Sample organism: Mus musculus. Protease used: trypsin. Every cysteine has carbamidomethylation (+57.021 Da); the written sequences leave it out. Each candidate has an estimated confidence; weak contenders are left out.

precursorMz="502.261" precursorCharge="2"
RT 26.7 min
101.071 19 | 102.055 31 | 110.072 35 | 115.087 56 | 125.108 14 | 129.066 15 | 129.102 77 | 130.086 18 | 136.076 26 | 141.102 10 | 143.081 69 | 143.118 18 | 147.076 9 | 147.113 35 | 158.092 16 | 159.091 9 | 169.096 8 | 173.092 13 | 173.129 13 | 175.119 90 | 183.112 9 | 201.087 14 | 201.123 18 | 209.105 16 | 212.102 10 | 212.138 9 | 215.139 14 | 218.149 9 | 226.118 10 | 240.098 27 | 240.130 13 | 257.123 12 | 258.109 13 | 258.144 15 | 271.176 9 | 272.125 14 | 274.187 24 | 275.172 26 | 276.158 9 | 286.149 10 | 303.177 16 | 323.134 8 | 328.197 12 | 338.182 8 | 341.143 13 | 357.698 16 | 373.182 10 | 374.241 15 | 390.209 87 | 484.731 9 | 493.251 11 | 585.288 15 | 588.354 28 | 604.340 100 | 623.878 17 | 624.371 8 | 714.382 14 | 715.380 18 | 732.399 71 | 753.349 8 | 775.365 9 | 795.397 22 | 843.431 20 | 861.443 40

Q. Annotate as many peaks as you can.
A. 175.12 (y1 +R), 303.18 (y2 +Q), 390.21 (y3 +S), 604.34 (y5 +TL), 732.40 (y6 +Q), 861.44 (y7 +E), 143.08 (b2 +AA), 272.13 (b3 +E), 158.09 (y1-17), 286.15 (y2-17), 373.18 (y3-17), 714.38 (y6-18), 715.38 (y6-17), 357.70 (y6-18(2+)), 843.43 (y7-18), 115.09 (a2), 493.25 (p-18(2+)), 173.09 (AE-28 internal), 173.13 (LS-28 internal), 183.11 (LS-18 internal), 201.09 (AE internal), 201.12 (LS internal), 215.14 (TL internal), 240.10 (EQ-18 internal), 258.11 (EQ internal), 101.07 (imm. Q), 102.06 (imm. E)

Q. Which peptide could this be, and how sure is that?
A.
  AAEQTLSQR (confident, 99%)

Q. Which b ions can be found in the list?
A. b2 and b3.

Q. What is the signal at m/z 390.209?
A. The signal at m/z 390.209 is annotated y3: the last 3 residues (SQR), charge 1+.